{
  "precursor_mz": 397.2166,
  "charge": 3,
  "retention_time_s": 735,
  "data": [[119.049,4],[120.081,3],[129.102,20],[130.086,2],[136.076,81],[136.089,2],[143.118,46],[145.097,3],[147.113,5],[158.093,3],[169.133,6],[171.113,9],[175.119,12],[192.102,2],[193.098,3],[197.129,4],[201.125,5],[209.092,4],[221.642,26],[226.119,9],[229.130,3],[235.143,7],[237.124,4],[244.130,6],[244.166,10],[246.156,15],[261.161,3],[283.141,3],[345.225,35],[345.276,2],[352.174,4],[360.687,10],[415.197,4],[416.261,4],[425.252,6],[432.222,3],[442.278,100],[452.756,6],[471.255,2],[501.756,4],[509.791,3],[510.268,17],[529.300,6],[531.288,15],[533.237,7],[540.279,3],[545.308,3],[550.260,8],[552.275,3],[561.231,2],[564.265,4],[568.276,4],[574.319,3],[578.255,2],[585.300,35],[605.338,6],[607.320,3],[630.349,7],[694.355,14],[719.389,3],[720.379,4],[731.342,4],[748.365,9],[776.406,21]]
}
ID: GIDKGNYPVAR [very strong, 99%]
Modifications: none
Mass error: +2.4 ppm
Matched intensity: 70%
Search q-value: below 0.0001
Taxon: Cellulophaga lytica
Measured neutral mass: 1188.628 Da
Peaks accounted for: 136.076 imm Y, 143.118 a2, 158.093 y1-NH3, 169.133 PV-CO internal, 171.113 b2, 175.119 y1, 197.129 PV internal, 221.642 y4²⁺, 229.130 y2-NH3, 244.130 DK internal, 246.156 y2, 345.225 y3, 415.197 DKGN internal, 425.252 y4-NH3, 442.278 y4, 452.756 y8²⁺, 471.255 b5, 501.756 y9-NH3²⁺, 510.268 y9²⁺, 568.276 b6-NH3, 585.300 b6, 605.338 y5, 719.389 y6, 731.342 b7-NH3, 748.365 b7, 776.406 y7

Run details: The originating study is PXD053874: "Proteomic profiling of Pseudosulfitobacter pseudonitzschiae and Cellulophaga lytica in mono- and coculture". The study covers Cellulophaga lytica and Pseudosulfitobacter pseudonitzschiae. Sample details: material: cells from agar colonies; medium: RMAR agar (1.2% agar). The protease here was trypsin. Spectra from Orbitrap Exploris 480, fragmentation method HCD.